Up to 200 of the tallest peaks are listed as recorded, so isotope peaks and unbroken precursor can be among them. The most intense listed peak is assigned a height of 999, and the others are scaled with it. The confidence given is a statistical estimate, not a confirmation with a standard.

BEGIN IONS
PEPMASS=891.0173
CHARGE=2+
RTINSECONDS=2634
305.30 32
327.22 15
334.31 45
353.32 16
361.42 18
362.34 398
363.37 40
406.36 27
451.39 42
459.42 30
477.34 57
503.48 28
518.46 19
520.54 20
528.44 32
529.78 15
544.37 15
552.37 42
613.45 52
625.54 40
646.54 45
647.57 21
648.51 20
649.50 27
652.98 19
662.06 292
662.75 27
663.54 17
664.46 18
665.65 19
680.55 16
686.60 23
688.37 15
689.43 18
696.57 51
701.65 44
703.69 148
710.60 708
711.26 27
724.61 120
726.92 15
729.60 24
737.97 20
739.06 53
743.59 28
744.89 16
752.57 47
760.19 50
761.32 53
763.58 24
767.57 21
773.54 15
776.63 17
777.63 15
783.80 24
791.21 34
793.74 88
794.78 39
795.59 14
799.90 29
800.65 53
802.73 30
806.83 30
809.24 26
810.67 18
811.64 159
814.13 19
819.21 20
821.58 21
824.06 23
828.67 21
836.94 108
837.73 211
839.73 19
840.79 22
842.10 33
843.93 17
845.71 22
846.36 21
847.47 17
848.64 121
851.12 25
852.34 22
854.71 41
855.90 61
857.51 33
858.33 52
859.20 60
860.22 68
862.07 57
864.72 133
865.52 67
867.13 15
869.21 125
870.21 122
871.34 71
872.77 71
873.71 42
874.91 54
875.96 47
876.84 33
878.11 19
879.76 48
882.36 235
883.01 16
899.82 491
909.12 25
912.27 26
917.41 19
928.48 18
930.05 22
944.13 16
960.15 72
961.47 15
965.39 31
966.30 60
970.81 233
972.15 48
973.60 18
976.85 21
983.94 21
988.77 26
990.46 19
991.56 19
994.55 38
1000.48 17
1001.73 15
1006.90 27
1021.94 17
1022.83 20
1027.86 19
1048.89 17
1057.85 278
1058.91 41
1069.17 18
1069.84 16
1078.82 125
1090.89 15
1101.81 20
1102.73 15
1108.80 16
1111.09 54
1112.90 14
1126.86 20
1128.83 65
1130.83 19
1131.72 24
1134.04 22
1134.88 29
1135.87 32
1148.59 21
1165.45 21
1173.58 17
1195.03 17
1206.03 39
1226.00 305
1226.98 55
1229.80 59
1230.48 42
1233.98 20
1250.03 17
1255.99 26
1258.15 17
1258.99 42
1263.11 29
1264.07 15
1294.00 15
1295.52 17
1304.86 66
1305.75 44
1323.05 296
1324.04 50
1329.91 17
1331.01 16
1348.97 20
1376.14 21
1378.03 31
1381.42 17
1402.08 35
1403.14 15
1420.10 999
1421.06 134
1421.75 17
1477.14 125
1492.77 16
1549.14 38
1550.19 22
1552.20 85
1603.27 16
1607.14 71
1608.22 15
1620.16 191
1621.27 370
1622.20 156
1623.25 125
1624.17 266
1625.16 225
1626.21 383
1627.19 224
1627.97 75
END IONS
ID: [TMTpro]-GPPPASAPVGGTVTLR (prob. 0.99)
Theoretical neutral mass: 1780.0168 Da
Precursor mass error: +1.8 ppm
Bonds covered: 11 of 15
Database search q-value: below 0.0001
Neutral mass: 1780.020 Da
Order not fixed by the main ion series: G11-L15
Explained peaks:
| m/z | ion |
|---|---|
| 646.54 | y6 |
| 703.69 | y7 +G |
| 802.73 | y8 +V |
| 899.82 | y9 +P |
| 970.81 | y10 +A |
| 1057.85 | y11 +S |
| 1128.83 | y12 +A |
| 1226.00 | y13 +P |
| 1323.05 | y14 +P |
| 662.06 | y14^2 |
| 1420.10 | y15 +P |
| 710.60 | y15^2 |
| 362.34 | b1 +[TMTpro]-G |
| 459.42 | b2 +P |
| 724.61 | b5 +PPA |
| 811.64 | b6 +S |
| 1078.82 | b9 +APV |
| 1135.87 | b10 +G |
| 1607.14 | b15 |
| 686.60 | y7-17 |
| 1402.08 | y15-18 |
| 793.74 | b6-18 |
| 864.72 | b7-18 |
| 625.54 | a4 |
| 696.57 | a5 |
| 783.80 | a6 |
| 854.71 | a7 |
| 882.36 | precursor-18^2 |
| 363.37 | b1 iso1 |
| 647.57 | y6 iso1 |
| 794.78 | b6-18 iso1 |
| 865.52 | b7-18 iso1 |
| 1058.91 | y11 iso1 |
| 1226.98 | y13 iso1 |
| 1324.04 | y14 iso1 |
| 1403.14 | y15-18 iso1 |
| 1421.06 | y15 iso1 |
| 1608.22 | b15 iso1 |

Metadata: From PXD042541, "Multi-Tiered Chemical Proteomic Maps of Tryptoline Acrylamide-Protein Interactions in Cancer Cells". The material is from Homo sapiens. The study maps protein targets of stereochemically defined, alkyne-tagged tryptoline acrylamide electrophiles (stereoprobes) in human cancer cells. It combines protein-directed and cysteine-directed activity-based protein profiling of compound-treated cells. Each run appears to combine several compound treatments in one multiplexed sample. The sample: strain: Ramos; material: cells. Cleaved with trypsin. Dissociation method: CID. Fragments were measured at unit resolution, so match them within 0.5 m/z.